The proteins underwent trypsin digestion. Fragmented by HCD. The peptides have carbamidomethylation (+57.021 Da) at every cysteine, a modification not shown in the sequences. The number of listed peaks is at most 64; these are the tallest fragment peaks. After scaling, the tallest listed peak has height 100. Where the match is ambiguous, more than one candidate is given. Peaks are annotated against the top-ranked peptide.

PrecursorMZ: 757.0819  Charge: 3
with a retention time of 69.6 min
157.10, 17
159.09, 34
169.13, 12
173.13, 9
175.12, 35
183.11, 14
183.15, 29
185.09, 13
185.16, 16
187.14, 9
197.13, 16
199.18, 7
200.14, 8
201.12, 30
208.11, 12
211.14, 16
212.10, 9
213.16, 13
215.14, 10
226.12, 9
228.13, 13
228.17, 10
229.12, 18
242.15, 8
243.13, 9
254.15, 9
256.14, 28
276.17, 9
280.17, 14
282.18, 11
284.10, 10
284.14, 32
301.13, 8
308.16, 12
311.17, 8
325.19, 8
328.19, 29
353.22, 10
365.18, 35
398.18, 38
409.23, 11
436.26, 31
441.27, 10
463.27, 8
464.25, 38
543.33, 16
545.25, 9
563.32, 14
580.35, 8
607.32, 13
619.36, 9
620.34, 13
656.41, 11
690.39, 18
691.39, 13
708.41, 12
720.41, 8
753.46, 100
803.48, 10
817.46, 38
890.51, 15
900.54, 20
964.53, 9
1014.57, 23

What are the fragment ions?
y1 (175.12); y2 (276.17); y5 (607.32); y6 (720.41); y7 (817.46); y7^2+ (409.23); y8 (964.53); b2 (226.12); b3 (325.19); b6 (580.35); b8 (708.41); y5-64 (543.33); y6-64 (656.41); y7-64 (753.46); y8-64 (900.54); y9-64 (1014.57); b2-18 (208.11); b3-17 (308.16); b4-17 (365.18); b5-18 (463.27); b5-17 (464.25); b6-17 (563.32); b7-18 (619.36); b7-17 (620.34); b8-18 (690.39); b8-17 (691.39); b9-18 (803.48); b10-18 (890.51); internal VGA (228.13); internal GAI (242.15); internal PVG (254.15); internal PLA (282.18); internal PVGV (353.22); internal PWN (398.18); internal PWNF (545.25); immonium W (159.09)

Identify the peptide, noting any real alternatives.
QPVGVVGAISPWNFPLAM(+15.99)ITR
Estimated confidence: 90%

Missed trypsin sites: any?
None were missed.

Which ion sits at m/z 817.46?
The peak at m/z 817.46 is assigned to y7, which represents the last 7 residues (PLAMITR), charge 1+.

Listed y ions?
y1, y2, y5, y6, y7 and y8.